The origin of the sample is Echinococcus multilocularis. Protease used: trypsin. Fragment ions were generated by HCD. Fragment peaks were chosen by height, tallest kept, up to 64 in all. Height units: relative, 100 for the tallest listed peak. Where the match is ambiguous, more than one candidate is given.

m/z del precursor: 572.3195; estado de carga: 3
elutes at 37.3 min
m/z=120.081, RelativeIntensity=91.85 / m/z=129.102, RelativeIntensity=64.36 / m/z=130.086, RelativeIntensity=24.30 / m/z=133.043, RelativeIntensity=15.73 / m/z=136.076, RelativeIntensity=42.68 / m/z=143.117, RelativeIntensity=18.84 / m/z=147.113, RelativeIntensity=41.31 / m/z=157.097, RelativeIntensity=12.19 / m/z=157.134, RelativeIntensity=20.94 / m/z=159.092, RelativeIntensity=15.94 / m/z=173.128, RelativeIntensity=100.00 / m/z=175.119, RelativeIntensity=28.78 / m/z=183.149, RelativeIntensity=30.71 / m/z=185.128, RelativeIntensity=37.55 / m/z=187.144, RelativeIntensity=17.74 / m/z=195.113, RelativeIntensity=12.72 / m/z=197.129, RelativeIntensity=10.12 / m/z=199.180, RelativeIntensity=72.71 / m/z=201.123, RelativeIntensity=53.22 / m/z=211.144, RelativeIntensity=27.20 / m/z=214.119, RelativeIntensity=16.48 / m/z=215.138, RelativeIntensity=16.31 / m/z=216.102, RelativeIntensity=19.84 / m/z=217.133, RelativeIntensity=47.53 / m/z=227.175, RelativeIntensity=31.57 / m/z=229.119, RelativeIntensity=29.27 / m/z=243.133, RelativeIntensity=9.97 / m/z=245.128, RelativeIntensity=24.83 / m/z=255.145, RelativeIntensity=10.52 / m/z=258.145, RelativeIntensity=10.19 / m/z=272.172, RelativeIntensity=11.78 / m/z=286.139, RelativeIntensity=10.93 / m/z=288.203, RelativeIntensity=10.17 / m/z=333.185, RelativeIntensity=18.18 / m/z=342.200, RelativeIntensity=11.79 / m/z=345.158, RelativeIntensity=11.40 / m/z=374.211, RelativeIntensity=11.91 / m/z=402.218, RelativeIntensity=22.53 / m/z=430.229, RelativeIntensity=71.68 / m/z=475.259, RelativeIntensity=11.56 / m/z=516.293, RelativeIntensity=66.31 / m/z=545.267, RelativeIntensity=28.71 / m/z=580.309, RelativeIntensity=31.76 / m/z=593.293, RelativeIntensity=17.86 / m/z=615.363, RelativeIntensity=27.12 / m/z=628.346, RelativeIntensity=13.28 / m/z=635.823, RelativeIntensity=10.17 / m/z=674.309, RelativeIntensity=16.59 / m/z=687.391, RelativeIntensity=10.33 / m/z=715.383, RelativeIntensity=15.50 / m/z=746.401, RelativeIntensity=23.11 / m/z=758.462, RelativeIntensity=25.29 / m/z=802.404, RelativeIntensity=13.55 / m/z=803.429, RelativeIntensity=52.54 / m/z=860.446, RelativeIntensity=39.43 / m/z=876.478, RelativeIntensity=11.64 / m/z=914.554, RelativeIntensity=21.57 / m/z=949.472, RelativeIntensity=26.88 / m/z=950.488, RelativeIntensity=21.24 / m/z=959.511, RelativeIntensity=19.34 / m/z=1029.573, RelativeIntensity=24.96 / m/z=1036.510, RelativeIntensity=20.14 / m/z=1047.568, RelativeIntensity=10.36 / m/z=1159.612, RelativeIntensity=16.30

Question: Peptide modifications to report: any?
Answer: None.

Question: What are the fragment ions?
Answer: y1 (175.119); y3 (333.185); y5 (545.267); y6 (674.309); y7 (802.404); y8 (949.472); y10 (1159.612); y10(2+) (580.309); b2 (201.123); y11-H2O(2+) (635.823); a2 (173.128); F immonium (120.081)

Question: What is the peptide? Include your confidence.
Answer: SLLLEPIFKEPDASR
Posterior probability: 99%

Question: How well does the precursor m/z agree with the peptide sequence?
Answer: The deviation from the calculated m/z of 572.3173 is +3.8 ppm.